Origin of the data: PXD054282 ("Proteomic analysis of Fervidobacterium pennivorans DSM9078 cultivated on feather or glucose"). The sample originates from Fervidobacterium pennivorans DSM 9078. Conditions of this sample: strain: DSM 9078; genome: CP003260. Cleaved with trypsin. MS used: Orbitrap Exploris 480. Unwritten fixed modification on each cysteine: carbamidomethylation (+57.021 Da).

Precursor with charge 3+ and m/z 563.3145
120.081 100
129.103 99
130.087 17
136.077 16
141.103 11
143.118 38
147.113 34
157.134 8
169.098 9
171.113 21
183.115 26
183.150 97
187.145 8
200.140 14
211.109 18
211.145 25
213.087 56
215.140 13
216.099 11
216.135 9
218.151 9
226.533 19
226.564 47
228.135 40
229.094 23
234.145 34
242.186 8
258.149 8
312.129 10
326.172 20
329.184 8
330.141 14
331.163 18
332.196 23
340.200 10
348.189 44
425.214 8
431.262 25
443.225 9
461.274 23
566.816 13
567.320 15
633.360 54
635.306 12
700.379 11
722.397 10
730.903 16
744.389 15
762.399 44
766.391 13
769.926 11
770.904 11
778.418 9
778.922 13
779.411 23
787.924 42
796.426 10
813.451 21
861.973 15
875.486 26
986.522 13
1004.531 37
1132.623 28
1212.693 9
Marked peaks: y1-H2O at 129.103 | y1-NH3 at 130.087 | y1 at 147.113 | internal-TL-CO at 187.145 | a2 at 200.140 | b2-NH3 at 211.109 | internal-TL at 215.140 | internal-NT at 216.099 | y2-H2O at 216.135 | b2 at 228.135 | internal-NN at 229.094 | y2 at 234.145 | internal-LK at 242.186 | internal-NNT-H2O at 312.129 | internal-NTL at 329.184 | internal-NNT at 330.141 | y3-NH3 at 331.163 | y3 at 348.189 | b4-H2O at 425.214 | b4 at 443.225 | y4 at 461.274 | y10++ at 566.816 | y10++ isotope at 567.320 | y6 at 633.360 | y13-NH3++ at 722.397 | y13++ at 730.903 | y7-H2O at 744.389 | y7 at 762.399 | y14-H2O++ at 778.922 | y14-NH3++ at 779.411 | y14++ at 787.924 | b7-NH3 at 796.426 | b7 at 813.451 | y8 at 875.486 | y9-H2O at 986.522 | y9 at 1004.531 | y10 at 1132.623
Leading candidate: INNTLKELEATLNSK 99%
PTMs: none
Chemical formula: C72H126N20O26
Precursor error: +3.8 ppm
Protein match: S-layer protein (Ferpe_0956, H9UC23)
Residues: 216-230